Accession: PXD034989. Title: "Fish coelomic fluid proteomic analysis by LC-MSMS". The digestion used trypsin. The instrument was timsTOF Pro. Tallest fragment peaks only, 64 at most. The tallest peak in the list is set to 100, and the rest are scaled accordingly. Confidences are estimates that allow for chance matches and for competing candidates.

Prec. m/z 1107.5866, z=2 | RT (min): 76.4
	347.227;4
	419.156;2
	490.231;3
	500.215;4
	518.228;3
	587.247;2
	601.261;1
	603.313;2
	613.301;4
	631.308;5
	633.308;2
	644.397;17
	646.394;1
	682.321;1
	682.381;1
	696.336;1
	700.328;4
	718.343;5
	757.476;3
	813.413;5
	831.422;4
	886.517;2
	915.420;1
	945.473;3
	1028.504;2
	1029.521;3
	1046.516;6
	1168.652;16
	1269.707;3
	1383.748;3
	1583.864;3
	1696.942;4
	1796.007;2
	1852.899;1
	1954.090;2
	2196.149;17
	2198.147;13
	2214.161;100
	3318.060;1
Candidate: MEGTVLSLNTPGQELPTVTVK 0.99
Error: -1.2 ppm
Share of listed intensity explained: 82%
Backbone bonds with an ion: 12 of 20
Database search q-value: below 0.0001
Protein match: Sex hormone-binding globulin (shbg, Q2WFI5)
Protein positions: 260-280
Fragment ions: 2214.161 precursor; 644.397 y6; 1168.652 y11; 1046.516 b10; 718.343 b7; 631.308 b6; 813.413 b8-H2O; 500.215 b5-H2O; 347.227 y3; 700.328 b7-H2O; 613.301 b6-H2O; 831.422 b8; 1696.942 y16; 490.231 a5; 1269.707 y12; 518.228 b5; 1383.748 y13; 1583.864 y15; 757.476 y7; 945.473 b9; 1028.504 b10-H2O; 886.517 y8; 419.156 b4; 1954.090 y19; 603.313 a6; 1796.007 y17